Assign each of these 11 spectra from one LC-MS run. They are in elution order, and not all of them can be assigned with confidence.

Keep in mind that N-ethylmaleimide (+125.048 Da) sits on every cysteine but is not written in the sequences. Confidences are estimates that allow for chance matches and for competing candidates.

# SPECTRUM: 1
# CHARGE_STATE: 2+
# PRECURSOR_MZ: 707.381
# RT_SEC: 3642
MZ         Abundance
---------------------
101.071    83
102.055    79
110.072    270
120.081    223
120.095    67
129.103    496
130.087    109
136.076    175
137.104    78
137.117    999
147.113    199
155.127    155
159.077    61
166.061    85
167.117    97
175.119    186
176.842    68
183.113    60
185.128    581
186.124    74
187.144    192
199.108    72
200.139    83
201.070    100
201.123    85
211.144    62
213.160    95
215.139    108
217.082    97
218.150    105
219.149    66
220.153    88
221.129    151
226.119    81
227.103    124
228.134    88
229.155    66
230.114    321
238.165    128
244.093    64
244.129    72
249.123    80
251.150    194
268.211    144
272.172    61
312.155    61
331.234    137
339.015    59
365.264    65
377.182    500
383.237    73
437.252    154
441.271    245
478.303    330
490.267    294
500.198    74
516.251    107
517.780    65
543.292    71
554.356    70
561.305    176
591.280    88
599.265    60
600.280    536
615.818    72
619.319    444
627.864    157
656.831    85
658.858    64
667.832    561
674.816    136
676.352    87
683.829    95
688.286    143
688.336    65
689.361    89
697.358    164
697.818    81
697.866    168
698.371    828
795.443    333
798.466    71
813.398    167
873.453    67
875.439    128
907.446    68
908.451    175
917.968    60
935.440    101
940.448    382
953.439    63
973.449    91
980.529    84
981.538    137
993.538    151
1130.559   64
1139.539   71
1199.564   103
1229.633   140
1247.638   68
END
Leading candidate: R[Label:13C(6)15N(4)]SIHDAICVVR[Label:13C(6)15N(4)]
Confidence in the match: 20%
Alternative assignments: R[Label:13C(6)15N(4)]SLHDALCVVR[Label:13C(6)15N(4)] (prob. 20%); something else (prob. 60%)
I/L variants: identical fragment masses.
Explained peaks, taking the likeliest candidate: 698.371 is p-18^2+; 185.128 is y1; 619.319 is b5; 795.443 is y6; 110.072 is Imm-H; 1229.633 is b10; 516.251 is b8^2+; 167.117 is y1-18; 615.818 is y10-17^2+; 1247.638 is y10; 1130.559 is b9

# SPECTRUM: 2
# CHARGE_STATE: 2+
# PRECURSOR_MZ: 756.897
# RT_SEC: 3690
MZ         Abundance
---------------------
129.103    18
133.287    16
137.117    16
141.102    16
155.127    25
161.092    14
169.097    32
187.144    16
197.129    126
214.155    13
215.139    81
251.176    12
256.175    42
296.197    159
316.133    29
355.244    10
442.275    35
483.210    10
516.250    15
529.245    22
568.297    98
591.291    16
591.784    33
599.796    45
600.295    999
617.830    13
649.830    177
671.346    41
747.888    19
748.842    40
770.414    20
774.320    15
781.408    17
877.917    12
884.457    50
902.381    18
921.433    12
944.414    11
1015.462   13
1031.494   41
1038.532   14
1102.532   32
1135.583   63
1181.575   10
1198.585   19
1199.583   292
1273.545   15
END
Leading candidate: LTVPAM[Oxidation]NVNDSVTK[Label:13C(6)15N(2)]
Confidence in the match: 99%
Explained peaks: 600.295 is y11^2+; 1199.583 is y11; 649.830 is y12^2+; 296.197 is b3-18; 197.129 is b2-18; 568.297 is y11-64^2+; 215.139 is b2; 1135.583 is y11-64; 884.457 is y8; 256.175 is y2; 671.346 is y6; 1031.494 is y9; 442.275 is y4; 591.784 is y11-17^2+; 1102.532 is y10; 169.097 is internal-PA; 316.133 is internal-PAM[Oxidation]; 155.127 is y1; 529.245 is internal-PAM[Oxidation]NV; 770.414 is y7; 747.888 is p-18^2+; 137.117 is y1-18; 141.102 is internal-PA-28; 187.144 is a2; 591.291 is y11-18^2+; 516.250 is y9^2+; 1038.532 is y10-64; 617.830 is y12-64^2+; 1181.575 is y11-18; 355.244 is y3

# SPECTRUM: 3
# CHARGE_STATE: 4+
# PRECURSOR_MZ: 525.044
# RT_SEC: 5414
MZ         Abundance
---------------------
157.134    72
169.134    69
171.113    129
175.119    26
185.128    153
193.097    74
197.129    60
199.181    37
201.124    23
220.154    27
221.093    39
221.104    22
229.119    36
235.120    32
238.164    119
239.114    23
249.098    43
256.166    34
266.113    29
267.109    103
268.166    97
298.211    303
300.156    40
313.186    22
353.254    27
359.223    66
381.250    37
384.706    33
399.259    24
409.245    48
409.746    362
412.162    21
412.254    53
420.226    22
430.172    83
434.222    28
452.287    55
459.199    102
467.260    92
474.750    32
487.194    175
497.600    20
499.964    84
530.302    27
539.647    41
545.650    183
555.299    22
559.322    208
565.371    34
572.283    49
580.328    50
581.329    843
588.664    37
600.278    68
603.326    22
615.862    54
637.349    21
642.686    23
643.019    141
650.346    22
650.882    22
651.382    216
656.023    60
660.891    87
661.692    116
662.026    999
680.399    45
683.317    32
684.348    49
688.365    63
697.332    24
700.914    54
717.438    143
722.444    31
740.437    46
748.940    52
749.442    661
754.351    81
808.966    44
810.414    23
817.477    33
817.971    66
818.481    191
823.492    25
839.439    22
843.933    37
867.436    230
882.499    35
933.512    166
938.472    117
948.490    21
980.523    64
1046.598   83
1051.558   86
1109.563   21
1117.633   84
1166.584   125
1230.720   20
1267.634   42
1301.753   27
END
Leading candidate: LGYEHPVAIALDTK[Label:13C(6)15N(2)]GPEIR[Label:13C(6)15N(4)]
Confidence in the match: 99%
Explained peaks: 662.026 is y18^3+; 581.329 is y5; 749.442 is y14^2+; 409.746 is y7^2+; 298.211 is y2; 867.436 is b8; 651.382 is y12^2+; 559.322 is y10^2+; 818.481 is y7; 545.650 is y15^3+; 487.194 is internal-GYEH; 933.512 is y8; 185.128 is y1; 717.438 is y6; 643.019 is y17^3+; 171.113 is b2; 238.164 is internal-TK[Label:13C(6)15N(2)]; 267.109 is internal-EH; 268.166 is internal-PVA; 467.260 is y8^2+; 1051.558 is b10; 1117.633 is y10; 499.964 is y14^3+; 1046.598 is y9; 430.172 is internal-YEH; 193.097 is internal-GY-28; 169.134 is internal-PV-28; 600.278 is b5; 817.971 is y15^2+; 359.223 is y6^2+; 980.523 is b9; 197.129 is internal-PV; 452.287 is internal-PVAIA; 700.914 is y13^2+; 615.862 is y11^2+; 572.283 is a5; 409.245 is y3-18; 740.437 is y14-18^2+; 808.966 is y15-18^2+; 249.098 is internal-EH-18; 300.156 is internal-ALD; 221.093 is internal-GY; 588.664 is y16^3+; 381.250 is internal-PVAI; 229.119 is internal-LD; 882.499 is y16^2+; 256.166 is internal-AIA; 565.371 is internal-PVAIAL; 235.120 is internal-HP; 434.222 is b8^2+; 220.154 is internal-TK[Label:13C(6)15N(2)]-18; 1301.753 is y12; 697.332 is b6; 201.124 is internal-LD-28; 239.114 is internal-EH-28; 839.439 is a8; 412.162 is internal-YEH-18; 1230.720 is y11

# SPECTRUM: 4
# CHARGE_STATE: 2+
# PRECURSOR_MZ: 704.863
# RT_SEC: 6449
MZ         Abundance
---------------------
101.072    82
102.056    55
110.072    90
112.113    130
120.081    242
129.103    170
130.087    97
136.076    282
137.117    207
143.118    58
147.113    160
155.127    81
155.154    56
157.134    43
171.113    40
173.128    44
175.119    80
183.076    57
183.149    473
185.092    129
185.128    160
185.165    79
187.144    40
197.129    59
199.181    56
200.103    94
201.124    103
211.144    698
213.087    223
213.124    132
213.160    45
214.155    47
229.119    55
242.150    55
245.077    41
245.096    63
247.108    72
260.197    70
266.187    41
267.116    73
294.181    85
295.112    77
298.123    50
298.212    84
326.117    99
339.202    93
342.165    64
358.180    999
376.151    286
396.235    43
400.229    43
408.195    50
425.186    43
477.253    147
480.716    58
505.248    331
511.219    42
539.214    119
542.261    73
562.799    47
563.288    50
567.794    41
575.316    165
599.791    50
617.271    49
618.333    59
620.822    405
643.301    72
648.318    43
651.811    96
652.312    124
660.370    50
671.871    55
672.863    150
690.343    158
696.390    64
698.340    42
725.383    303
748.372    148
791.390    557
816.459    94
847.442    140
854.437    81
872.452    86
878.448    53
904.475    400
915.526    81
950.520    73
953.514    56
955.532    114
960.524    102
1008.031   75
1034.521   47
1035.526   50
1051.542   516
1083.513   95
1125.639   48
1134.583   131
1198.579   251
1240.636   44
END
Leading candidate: [Delta:H(2)C(2)]-LAM[Oxidation]FLTDSNNIK
Confidence in the match: 80%
Alternative assignments: something else (prob. 20%)
Explained peaks: 358.180 is b3; 211.144 is b2; 791.390 is y7; 1051.542 is y9; 183.149 is a2; 904.475 is y8; 505.248 is b4; 1198.579 is y10; 120.081 is Imm-F; 129.103 is y1-18; 575.316 is y5; 147.113 is y1; 690.343 is y6; 672.863 is p-64^2+; 477.253 is a4; 1134.583 is y10-64; 112.113 is a1; 130.087 is y1-17; 294.181 is b3-64; 295.112 is internal-M[Oxidation]F; 267.116 is internal-M[Oxidation]F-28; 260.197 is y2; 618.333 is b5; 1035.526 is y9-17 13C; 408.195 is internal-M[Oxidation]FL; 599.791 is y10^2+; 1034.521 is y9-17; 567.794 is y10-64^2+

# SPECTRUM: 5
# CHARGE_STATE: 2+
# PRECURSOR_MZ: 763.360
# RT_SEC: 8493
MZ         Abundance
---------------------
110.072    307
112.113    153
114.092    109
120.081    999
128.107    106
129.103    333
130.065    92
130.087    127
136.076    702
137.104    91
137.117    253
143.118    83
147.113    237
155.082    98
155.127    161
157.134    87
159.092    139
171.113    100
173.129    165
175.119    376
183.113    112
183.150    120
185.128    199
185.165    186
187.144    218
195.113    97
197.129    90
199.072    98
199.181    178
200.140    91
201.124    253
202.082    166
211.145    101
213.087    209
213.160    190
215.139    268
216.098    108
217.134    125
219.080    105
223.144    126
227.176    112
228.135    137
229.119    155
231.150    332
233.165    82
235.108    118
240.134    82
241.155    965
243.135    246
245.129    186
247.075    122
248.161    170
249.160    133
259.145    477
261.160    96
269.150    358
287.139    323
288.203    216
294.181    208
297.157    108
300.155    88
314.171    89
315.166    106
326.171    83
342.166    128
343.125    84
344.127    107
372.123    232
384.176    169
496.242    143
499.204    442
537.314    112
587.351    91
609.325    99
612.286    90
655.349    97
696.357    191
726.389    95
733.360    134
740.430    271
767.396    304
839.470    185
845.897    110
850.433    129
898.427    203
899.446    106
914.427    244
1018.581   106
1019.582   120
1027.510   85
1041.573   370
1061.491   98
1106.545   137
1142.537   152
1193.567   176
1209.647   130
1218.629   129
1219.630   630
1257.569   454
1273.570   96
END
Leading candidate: [Delta:H(2)C(2)]-ELDDLM[Oxidation]ASLSDFK
Confidence in the match: 90%
Explained peaks: 120.081 is Imm-F; 241.155 is a2; 1257.569 is y11; 499.204 is b4; 269.150 is b2; 129.103 is y1-18; 767.396 is y7; 914.427 is y8; 147.113 is y1; 294.181 is y2; 696.357 is y6; 1193.567 is y11-64; 384.176 is b3; 1142.537 is y10; 496.242 is y4; 850.433 is y8-64; 130.087 is y1-17; 609.325 is y5; 612.286 is b5; 1027.510 is y9

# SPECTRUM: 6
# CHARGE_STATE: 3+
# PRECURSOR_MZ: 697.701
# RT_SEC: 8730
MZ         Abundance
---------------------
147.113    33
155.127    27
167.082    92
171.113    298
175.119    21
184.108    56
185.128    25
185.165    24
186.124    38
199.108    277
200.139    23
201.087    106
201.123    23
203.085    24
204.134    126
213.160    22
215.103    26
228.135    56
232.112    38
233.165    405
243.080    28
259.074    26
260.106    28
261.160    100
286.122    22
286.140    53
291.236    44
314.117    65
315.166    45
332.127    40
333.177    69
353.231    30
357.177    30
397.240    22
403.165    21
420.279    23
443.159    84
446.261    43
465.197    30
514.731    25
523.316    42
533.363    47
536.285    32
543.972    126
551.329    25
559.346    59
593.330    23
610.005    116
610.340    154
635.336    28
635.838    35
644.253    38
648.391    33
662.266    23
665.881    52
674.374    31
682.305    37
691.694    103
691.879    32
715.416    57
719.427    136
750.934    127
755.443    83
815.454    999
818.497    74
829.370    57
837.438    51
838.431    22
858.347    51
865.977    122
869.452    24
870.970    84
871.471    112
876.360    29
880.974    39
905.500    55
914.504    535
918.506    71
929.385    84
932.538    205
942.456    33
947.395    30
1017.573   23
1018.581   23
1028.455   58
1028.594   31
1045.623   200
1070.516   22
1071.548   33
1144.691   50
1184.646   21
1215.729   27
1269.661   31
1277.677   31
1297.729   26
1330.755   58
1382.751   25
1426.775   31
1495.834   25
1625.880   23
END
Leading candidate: QMAEMAVDAVLNVADIEK[Label:13C(6)15N(2)]K[Label:13C(6)15N(2)]
Confidence in the match: 99%
Explained peaks: 932.538 is y8; 1045.623 is y9; 719.427 is y6; 750.934 is y14^2+; 691.694 is p-18^3+; 443.159 is b4-17; 929.385 is b9-18; 818.497 is y7; 314.117 is b3-17; 1028.455 is b10-18; 1330.755 is y12; 715.416 is y13^2+; 286.140 is internal-AVD; 665.881 is y12^2+; 858.347 is b8-18; 1144.691 is y10; 533.363 is y4; 291.236 is y2; 523.316 is y9^2+; 332.127 is internal-MAE; 880.974 is y16^2+; 644.253 is b6-18; 232.112 is a2; 648.391 is y5; 1028.594 is y9-17; 357.177 is internal-AVDA; 947.395 is b9; 876.360 is b8; 243.080 is b2-17; 260.106 is b2; 1215.729 is y11; 155.127 is y1; 420.279 is y3; 662.266 is b6; 403.165 is internal-AEMA

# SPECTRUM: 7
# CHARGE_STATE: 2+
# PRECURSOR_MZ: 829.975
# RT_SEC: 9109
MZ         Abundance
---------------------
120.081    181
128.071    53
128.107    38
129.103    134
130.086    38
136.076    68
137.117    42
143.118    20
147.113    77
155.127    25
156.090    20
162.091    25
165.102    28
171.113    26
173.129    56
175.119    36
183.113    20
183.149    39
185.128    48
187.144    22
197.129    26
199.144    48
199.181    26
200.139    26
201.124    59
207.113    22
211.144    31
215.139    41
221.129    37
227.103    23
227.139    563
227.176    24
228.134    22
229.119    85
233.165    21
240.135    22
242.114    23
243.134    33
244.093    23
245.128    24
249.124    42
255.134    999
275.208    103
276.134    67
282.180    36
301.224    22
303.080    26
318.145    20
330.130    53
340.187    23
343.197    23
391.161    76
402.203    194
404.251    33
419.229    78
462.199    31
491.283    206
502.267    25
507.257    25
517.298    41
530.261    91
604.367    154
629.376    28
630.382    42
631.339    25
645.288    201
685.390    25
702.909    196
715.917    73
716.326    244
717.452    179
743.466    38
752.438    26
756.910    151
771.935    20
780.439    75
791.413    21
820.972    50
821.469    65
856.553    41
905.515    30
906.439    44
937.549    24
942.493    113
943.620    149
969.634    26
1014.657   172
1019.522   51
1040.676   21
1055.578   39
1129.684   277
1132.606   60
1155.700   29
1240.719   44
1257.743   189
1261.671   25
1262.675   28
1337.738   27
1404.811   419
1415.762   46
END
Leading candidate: [Delta:H(2)C(2)]-VEFQDALLLLSEKK
Confidence in the match: 75%
Alternative assignments: something else (prob. 25%)
Explained peaks: 255.134 is b2; 227.139 is a2; 1404.811 is y12; 1129.684 is y10; 716.326 is b6; 491.283 is y4; 645.288 is b5; 702.909 is y12^2+; 402.203 is b3; 1257.743 is y11; 120.081 is Imm-F; 717.452 is y6; 1014.657 is y9; 604.367 is y5; 943.620 is y8; 129.103 is y1-18; 942.493 is b8; 275.208 is y2; 530.261 is b4; 147.113 is y1; 391.161 is internal-FQD; 276.134 is internal-FQ; 821.469 is p-18^2+ 13C; 201.124 is internal-LS; 173.129 is internal-LS-28; 820.972 is p-18^2+; 185.128 is internal-AL; 1240.719 is y11-17; 1055.578 is b9; 130.086 is y1-17; 404.251 is y3; 462.199 is internal-FQDA; 629.376 is y11^2+; 199.181 is internal-LL-28; 502.267 is a4; 227.176 is internal-LL; 244.093 is internal-QD; 183.113 is internal-LS-18

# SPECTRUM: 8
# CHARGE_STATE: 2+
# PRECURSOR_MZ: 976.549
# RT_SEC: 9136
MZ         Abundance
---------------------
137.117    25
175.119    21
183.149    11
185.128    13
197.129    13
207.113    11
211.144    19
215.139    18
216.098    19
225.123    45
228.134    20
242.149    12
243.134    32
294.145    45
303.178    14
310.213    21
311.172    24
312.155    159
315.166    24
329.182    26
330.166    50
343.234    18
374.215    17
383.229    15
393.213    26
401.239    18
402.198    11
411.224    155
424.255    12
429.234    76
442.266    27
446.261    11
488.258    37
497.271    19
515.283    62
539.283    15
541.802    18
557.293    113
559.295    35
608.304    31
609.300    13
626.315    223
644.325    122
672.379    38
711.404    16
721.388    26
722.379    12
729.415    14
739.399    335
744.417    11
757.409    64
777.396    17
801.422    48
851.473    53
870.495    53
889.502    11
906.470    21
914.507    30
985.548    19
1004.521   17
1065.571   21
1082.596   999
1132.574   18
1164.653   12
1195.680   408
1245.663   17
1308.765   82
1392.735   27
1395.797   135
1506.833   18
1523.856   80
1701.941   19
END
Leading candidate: [Acetyl]-ISSVQSIIPALELANAQR
Confidence in the match: 90%
Explained peaks: 1082.596 is y10; 1195.680 is y11; 739.399 is b7-18; 626.315 is b6-18; 312.155 is b3-18; 411.224 is b4-18; 1395.797 is y13; 644.325 is b6; 557.293 is b5; 1308.765 is y12; 1523.856 is y14; 429.234 is b4; 757.409 is b7; 870.495 is b8; 330.166 is b3; 801.422 is y7; 225.123 is b2-18; 672.379 is y6; 488.258 is y4; 559.295 is y5; 243.134 is b2; 914.507 is y8; 442.266 is internal-QSII; 329.182 is internal-QSI; 311.172 is internal-QSI-18; 315.166 is internal-SVQ; 1065.571 is y10-17; 175.119 is y1; 228.134 is internal-VQ; 985.548 is y9; 211.144 is internal-IP; 216.098 is internal-QS; 1506.833 is y14-17; 215.139 is a2; 401.239 is a4; 541.802 is y10^2+; 374.215 is y3; 539.283 is b5-18; 303.178 is y2; 729.415 is a7; 185.128 is internal-AL; 402.198 is internal-SSVQ; 183.149 is internal-IP-28

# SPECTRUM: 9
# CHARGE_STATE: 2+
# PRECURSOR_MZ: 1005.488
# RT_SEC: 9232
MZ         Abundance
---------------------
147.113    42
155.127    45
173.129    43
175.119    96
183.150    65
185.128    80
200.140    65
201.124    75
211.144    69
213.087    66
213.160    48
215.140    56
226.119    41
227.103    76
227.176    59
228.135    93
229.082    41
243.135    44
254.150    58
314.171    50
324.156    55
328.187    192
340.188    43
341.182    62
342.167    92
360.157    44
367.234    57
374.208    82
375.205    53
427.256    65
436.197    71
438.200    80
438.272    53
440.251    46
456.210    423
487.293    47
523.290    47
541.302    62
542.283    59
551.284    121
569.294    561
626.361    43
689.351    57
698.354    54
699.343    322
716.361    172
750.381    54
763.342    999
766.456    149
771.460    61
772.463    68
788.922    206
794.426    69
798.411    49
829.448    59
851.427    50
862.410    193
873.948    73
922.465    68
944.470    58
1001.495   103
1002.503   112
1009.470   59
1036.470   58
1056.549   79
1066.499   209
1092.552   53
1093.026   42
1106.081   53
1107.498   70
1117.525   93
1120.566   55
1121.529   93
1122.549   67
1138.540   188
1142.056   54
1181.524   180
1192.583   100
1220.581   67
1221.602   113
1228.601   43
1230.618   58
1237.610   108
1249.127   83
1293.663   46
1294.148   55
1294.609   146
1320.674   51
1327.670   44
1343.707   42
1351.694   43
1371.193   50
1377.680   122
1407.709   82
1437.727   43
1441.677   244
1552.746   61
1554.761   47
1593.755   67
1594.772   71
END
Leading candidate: [Acetyl]-EGINIFLDGFVPTENM[Oxidation]R
Confidence in the match: 85%
Alternative assignments: something else (prob. 15%)
Explained peaks: 763.342 is y6; 569.294 is b5; 456.210 is b4; 699.343 is y6-64; 1441.677 is y12; 1066.499 is y9; 862.410 is y7; 1181.524 is y10; 716.361 is b6; 1294.609 is y11; 1377.680 is y12-64; 551.284 is b5-18; 1002.503 is y9-64; 1001.495 is b9; 175.119 is y1; 1117.525 is y10-64; 228.135 is internal-IN; 342.167 is b3; 438.200 is b4-18; 436.197 is y3; 200.140 is internal-IN-28; 541.302 is a5; 1009.470 is y8; 829.448 is b7; 944.470 is b8; 1230.618 is y11-64; 324.156 is b3-18; 698.354 is b6-18; 375.205 is internal-NIF; 314.171 is a3; 798.411 is y7-64; 1554.761 is y13; 229.082 is b2

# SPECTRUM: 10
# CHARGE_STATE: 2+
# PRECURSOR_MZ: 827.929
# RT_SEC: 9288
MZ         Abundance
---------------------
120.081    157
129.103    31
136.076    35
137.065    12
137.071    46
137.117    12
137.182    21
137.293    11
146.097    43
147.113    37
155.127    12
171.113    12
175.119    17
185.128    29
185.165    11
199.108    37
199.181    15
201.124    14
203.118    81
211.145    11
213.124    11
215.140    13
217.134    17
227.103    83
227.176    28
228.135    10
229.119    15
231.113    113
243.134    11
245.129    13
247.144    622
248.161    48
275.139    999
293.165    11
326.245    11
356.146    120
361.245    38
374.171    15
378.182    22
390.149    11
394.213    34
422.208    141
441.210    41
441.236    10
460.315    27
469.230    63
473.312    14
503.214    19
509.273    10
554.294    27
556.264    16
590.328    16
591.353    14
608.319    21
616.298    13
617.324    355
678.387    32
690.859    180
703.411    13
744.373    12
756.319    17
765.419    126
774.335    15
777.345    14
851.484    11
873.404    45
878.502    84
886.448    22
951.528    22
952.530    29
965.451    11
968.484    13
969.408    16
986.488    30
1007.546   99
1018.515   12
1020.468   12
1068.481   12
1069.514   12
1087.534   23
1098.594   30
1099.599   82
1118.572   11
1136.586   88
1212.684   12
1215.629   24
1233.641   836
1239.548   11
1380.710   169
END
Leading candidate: [Delta:H(2)C(2)]-TFFPEEISSMVLTK
Confidence in the match: 70%
Alternative assignments: something else (prob. 30%)
Explained peaks: 275.139 is b2; 1233.641 is y11; 247.144 is a2; 617.324 is y11^2+; 690.859 is y12^2+; 1380.710 is y12; 120.081 is Imm-F; 422.208 is b3; 765.419 is y7; 356.146 is internal-PEE; 1007.546 is y9; 1136.586 is y10; 878.502 is y8; 227.103 is internal-PE; 469.230 is internal-PEEI; 248.161 is y2; 361.245 is y3; 147.113 is y1; 199.108 is internal-PE-28; 394.213 is a3; 678.387 is y6; 129.103 is y1-18; 460.315 is y4; 1215.629 is y11-18; 608.319 is y11-18^2+; 503.214 is internal-FPEE; 217.134 is internal-FP-28; 556.264 is internal-PEEIS; 374.171 is internal-FPE; 777.345 is b6; 201.124 is internal-IS; 591.353 is y5; 245.129 is internal-FP; 215.140 is internal-LT; 1118.572 is y10-18; 243.134 is internal-EI

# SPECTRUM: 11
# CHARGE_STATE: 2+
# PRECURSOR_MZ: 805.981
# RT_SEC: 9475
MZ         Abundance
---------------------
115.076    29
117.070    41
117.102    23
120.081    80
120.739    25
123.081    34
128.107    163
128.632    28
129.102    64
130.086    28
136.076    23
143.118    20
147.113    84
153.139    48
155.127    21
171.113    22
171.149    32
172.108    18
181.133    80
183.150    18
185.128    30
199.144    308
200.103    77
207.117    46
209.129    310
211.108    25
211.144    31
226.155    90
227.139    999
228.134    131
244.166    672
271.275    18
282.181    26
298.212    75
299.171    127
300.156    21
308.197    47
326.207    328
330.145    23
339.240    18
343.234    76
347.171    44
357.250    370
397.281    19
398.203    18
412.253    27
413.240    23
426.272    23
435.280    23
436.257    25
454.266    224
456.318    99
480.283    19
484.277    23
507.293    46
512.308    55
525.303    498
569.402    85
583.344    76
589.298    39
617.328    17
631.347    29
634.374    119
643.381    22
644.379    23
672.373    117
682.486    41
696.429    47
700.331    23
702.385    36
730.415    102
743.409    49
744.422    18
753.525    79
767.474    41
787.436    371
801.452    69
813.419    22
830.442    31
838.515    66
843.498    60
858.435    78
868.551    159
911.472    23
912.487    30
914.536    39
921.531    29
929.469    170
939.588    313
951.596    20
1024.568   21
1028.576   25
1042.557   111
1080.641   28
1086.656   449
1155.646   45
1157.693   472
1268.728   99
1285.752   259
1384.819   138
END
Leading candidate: [Acetyl]-LAVQAFADALLVIPK
Confidence in the match: 70%
Alternative assignments: something else (prob. 30%)
Explained peaks: 227.139 is b2; 244.166 is y2; 525.303 is b5; 1157.693 is y11; 1086.656 is y10; 357.250 is y3; 326.207 is b3; 939.588 is y9; 209.129 is b2-18; 199.144 is a2; 1285.752 is y12; 454.266 is b4; 929.469 is b9; 128.107 is a1; 868.551 is y8; 1384.819 is y13; 228.134 is internal-VQ; 299.171 is internal-AVQ; 634.374 is y12-18^2+; 672.373 is b6; 1042.557 is b10; 456.318 is y4; 1268.728 is y12-17; 226.155 is y2-18; 569.402 is y5; 147.113 is y1; 120.081 is Imm-F; 753.525 is y7; 858.435 is b8; 200.103 is internal-QA; 298.212 is a3; 129.102 is y1-18; 743.409 is b7; 308.197 is b3-18; 507.293 is b5-18; 1155.646 is b11; 347.171 is internal-QAF; 682.486 is y6; 211.144 is internal-IP; 830.442 is a8; 185.128 is internal-AL; 130.086 is y1-17; 436.257 is b4-18; 426.272 is a4; 644.379 is a6; 413.240 is internal-DALL; 171.113 is internal-AV; 643.381 is y12^2+; 300.156 is internal-DAL; 143.118 is internal-AV-28; 397.281 is internal-ALLV; 183.150 is internal-IP-28; 339.240 is y3-18; 172.108 is internal-QA-28

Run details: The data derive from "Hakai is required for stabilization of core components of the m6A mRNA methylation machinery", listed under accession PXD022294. The biological source of the sample is Drosophila melanogaster. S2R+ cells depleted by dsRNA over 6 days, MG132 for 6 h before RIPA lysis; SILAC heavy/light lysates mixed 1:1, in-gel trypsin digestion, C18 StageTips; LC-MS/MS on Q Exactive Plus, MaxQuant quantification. Sample conditions: strain: S2R+; material: cells; silac mix: Hakai knockdown (heavy) vs lacZ control knockdown (light), forward. Proteolysis: trypsin. Recorded with HCD fragmentation (instrument: Q Exactive Plus).